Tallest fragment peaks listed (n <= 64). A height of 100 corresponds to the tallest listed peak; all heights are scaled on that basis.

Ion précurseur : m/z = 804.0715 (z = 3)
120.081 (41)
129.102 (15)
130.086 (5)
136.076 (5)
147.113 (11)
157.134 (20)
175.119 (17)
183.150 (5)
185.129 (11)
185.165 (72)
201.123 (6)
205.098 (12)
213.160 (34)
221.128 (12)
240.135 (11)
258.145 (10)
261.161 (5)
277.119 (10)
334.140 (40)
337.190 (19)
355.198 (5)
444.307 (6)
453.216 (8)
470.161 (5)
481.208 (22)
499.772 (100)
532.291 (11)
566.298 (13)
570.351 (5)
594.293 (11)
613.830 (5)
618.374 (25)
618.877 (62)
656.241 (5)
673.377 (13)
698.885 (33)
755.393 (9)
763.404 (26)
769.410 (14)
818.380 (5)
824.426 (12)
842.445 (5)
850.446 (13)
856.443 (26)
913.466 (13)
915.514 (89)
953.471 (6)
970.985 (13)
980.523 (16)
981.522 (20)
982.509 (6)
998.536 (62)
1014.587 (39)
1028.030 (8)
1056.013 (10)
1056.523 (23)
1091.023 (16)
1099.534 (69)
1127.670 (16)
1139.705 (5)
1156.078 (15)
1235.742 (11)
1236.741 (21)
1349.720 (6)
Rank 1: VLSGNNNWEGLLDPLDNDLRR [0.99]
Molecular formula: C103H164N32O35
Monoisotopic mass: 2409.2037 Da
What each peak is:
175.119: y1
185.165: a2
201.123: int LS
213.160: b2
240.135: int LSG-18
258.145: int LSG
337.190: y5(2+)
444.307: y3
499.772: y8(2+)
613.830: y10(2+)
673.377: y5
698.885: y12(2+)
763.404: y13(2+)
856.443: y14(2+)
913.466: y15(2+)
980.523: y8-18
981.522: y8-17
998.536: y8
1056.013: y18(2+)
1056.523: y18(2+) iso1
1091.023: y19-17(2+)
1099.534: y19(2+)
1156.078: y20(2+)

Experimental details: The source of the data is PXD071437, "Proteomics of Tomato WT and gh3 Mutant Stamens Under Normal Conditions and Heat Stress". The origin of the sample is Solanum lycopersicum. Experimental condition: strain: Micro-Tom; material: stamens from 10 mm floral buds. Cleavage enzyme: trypsin. Recorded on Q Exactive.